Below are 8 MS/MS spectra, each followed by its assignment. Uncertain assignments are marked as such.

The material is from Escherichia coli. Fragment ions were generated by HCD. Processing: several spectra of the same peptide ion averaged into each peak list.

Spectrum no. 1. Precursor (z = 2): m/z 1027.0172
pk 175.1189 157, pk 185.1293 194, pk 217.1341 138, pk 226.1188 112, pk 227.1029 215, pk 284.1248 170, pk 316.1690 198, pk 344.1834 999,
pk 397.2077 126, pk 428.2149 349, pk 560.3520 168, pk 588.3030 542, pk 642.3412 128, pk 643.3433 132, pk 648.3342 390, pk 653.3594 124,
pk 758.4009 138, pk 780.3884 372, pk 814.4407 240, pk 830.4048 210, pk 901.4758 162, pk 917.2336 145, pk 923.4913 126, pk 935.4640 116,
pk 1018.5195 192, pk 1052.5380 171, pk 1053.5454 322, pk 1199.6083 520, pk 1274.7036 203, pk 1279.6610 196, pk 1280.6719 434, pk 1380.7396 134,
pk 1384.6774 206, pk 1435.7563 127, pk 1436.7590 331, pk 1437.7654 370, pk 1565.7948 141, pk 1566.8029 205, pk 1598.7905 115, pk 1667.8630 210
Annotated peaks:
175.1189 → y1
560.3520 → y5
923.4913 → y8
1052.5380 → y9
1280.6719 → y11
1436.7590 → y13
1565.7948 → y14
185.1293 → b2
316.1690 → b3
758.4009 → y7-H2O
1018.5195 → parent-NH3 2+
1437.7654 → y13 isotope
1566.8029 → y14 isotope
Proposed peptide: ALMATEGVN[+0.9840]IEFTDSGIKR
Probability: 99%
Alternatives: none

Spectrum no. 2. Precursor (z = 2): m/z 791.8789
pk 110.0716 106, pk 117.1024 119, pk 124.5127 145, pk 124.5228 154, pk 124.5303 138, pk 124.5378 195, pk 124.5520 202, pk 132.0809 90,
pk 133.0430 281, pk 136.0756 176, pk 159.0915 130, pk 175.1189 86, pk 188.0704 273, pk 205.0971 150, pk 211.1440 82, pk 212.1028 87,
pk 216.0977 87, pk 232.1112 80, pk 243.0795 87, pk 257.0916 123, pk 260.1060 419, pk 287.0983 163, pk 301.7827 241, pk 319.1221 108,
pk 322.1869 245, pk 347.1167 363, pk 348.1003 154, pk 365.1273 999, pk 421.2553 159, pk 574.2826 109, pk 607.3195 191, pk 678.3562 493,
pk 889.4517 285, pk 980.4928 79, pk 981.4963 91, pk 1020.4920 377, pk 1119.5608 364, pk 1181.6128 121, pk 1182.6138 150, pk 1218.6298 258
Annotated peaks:
205.0971 → y1
365.1273 → y2
322.1869 → b3
421.2553 → b4
607.3195 → b6
678.3562 → b7
889.4517 → b9
1020.4920 → b10
1119.5608 → b11
1218.6298 → b12
347.1167 → y2-H2O
212.1028 → int PN
232.1112 → int VC[+57.0215]-CO
260.1060 → int VC[+57.0215]
110.0716 → immonium H
133.0430 → immonium C(cam)
159.0915 → immonium W
Proposed peptide: ALHVGEAPNMVVC[+57.0215]W
Probability: 99%
Alternatives: none

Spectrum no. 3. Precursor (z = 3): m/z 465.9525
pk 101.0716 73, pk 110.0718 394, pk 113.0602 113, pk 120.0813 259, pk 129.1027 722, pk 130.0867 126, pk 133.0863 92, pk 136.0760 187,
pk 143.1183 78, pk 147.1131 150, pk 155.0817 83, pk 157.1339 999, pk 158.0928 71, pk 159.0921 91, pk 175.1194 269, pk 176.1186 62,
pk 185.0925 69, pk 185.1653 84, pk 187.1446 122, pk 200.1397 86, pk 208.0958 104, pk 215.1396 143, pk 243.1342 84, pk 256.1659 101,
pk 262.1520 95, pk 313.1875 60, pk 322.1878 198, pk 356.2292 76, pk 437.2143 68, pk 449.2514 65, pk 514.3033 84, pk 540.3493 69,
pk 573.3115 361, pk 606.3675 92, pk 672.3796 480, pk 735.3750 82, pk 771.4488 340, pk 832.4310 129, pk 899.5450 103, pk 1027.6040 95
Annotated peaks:
175.1194 → y1
573.3115 → y5
672.3796 → y6
771.4488 → y7
899.5450 → y8
1027.6040 → y10
514.3033 → y10 2+
606.3675 → y12 2+
256.1659 → b3
158.0928 → y1-NH3
157.1339 → a2
200.1397 → int AK
313.1875 → int ALGA
356.2292 → int GAKV
Proposed peptide: AIALGAKVVGINNR
Probability: 99%
Alternatives: none

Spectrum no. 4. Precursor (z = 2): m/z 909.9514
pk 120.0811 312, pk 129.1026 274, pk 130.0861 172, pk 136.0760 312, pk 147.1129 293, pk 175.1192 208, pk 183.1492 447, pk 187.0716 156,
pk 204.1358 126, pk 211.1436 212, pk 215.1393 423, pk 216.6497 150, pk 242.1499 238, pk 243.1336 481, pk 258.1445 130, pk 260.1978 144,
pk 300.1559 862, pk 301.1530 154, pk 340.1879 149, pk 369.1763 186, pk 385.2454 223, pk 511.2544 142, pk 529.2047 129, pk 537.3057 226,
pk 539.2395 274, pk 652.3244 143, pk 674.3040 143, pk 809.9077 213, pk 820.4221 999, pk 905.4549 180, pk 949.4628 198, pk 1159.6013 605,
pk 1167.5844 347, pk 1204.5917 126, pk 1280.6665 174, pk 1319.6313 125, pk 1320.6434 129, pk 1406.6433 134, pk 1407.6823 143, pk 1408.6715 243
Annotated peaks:
175.1192 → y1
905.4549 → y9
1167.5844 → y11
1280.6665 → y12
539.2395 → b6
652.3244 → b7
120.0811 → immonium F
136.0760 → immonium Y
Proposed peptide: AAMAGHIYVSGSAPSFPR
Probability: 60%
Alternatives: none

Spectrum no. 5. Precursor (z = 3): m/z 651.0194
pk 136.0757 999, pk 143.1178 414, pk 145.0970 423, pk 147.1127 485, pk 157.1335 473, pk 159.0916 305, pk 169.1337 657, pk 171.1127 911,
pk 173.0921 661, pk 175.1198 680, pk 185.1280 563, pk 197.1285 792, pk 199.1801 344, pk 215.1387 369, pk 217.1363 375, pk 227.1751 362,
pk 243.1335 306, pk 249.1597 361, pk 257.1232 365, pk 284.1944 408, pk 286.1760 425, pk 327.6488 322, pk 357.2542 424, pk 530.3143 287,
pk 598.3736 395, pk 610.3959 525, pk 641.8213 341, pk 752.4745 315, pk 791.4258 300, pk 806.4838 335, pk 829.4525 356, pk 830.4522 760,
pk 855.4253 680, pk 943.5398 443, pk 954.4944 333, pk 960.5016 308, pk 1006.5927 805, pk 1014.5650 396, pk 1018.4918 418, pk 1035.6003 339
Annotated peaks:
147.1127 → y1
357.2542 → y3
610.3959 → y6
752.4745 → y8
1035.6003 → y10
791.4258 → y16 2+
257.1232 → b3
136.0757 → immonium Y
159.0916 → immonium W
Proposed peptide: AGQISPGYAAPWAAPGVPLK
Probability: 90%
Alternatives: none

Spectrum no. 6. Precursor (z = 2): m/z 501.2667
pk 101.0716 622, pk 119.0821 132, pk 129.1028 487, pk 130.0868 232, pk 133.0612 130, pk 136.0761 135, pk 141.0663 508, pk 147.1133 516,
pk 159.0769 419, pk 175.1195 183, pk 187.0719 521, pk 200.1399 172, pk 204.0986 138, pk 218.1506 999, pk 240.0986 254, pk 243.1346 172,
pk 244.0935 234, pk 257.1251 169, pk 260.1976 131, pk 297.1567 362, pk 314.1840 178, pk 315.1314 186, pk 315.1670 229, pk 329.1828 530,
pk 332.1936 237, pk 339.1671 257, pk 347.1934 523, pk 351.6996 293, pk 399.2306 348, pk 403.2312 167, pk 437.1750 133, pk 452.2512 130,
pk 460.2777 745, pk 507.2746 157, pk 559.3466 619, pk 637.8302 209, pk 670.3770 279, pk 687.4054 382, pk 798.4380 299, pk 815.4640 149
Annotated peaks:
147.1133 → y1
218.1506 → y2
347.1934 → y3
460.2777 → y4
559.3466 → y5
687.4054 → y6
815.4640 → y7
187.0719 → b2
315.1314 → b3
129.1028 → y1-H2O
130.0868 → y1-NH3
200.1399 → y2-H2O
329.1828 → y3-H2O
670.3770 → y6-NH3
798.4380 → y7-NH3
399.2306 → y7-H2O 2+
159.0769 → a2
243.1346 → int IE
244.0935 → int DQ
257.1251 → int QQ
101.0716 → immonium Q
Proposed peptide: ADQQVIEAK
Probability: 99%
Alternatives: none

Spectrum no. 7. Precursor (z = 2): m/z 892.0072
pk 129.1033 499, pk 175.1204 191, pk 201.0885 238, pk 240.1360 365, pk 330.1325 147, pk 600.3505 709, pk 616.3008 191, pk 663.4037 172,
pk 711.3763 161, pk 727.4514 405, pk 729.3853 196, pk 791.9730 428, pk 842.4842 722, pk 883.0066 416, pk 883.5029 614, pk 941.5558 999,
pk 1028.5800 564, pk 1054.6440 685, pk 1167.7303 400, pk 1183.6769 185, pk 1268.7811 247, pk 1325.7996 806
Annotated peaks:
175.1204 → y1
600.3505 → y5
1054.6440 → y9
1167.7303 → y10
1268.7811 → y11
1325.7996 → y12
663.4037 → y12 2+
727.4514 → y13 2+
791.9730 → y14 2+
201.0885 → b2
330.1325 → b3
616.3008 → b6
729.3853 → b7
1183.6769 → b11
711.3763 → b7-H2O
883.0066 → parent-H2O 2+
883.5029 → parent-NH3 2+
Proposed peptide: AEEKGTLIVNKPQSLR
Probability: 99%
Alternatives: none

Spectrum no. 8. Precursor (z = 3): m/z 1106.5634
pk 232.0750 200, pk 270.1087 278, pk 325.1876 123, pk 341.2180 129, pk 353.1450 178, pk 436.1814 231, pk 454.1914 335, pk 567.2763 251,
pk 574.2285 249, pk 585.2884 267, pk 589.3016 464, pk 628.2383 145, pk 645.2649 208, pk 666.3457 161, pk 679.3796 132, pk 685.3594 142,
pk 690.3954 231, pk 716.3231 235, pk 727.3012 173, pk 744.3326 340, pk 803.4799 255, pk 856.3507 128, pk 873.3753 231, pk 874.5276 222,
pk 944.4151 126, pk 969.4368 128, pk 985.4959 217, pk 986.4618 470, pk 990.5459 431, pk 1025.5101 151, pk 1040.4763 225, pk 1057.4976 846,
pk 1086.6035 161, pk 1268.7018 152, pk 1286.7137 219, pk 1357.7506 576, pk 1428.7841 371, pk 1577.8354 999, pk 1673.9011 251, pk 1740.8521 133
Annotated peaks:
589.3016 → y6
1025.5101 → y10
1577.8354 → y16
232.0750 → b2
574.2285 → b5
645.2649 → b6
744.3326 → b7
873.3753 → b8
986.4618 → b9
1057.4976 → b10
1740.8521 → b17
628.2383 → b6-NH3
727.3012 → b7-NH3
856.3507 → b8-NH3
969.4368 → b9-NH3
1040.4763 → b10-NH3
270.1087 → int PGD
585.2884 → int PGDTTL
Proposed peptide: AC[+57.0215]LNDAVELAPGDTTLVPTGLAIHIADPSLAAM
Probability: 90%
Alternatives: none